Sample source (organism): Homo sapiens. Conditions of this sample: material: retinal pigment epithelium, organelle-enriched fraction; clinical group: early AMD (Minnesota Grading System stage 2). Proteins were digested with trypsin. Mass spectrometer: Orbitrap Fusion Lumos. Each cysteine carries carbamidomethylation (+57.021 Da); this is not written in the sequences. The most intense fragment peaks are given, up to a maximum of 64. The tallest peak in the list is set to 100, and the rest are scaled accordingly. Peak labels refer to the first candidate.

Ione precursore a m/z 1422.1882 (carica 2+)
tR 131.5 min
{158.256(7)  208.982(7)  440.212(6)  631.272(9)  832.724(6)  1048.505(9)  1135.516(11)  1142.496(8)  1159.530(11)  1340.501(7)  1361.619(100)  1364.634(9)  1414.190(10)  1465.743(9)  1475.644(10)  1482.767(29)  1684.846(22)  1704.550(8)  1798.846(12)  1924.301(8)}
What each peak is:
ion	m/z
b6	631.272
y8	1048.505
y9	1135.516
b11-NH3	1142.496
b11	1159.530
y11	1361.619
b14-NH3	1465.743
b14	1482.767
y14	1684.846
Matches:
1) DSENKGPAFVNPLIPESPEEEELFR (0.60)
Observed mass: 2842.362 Da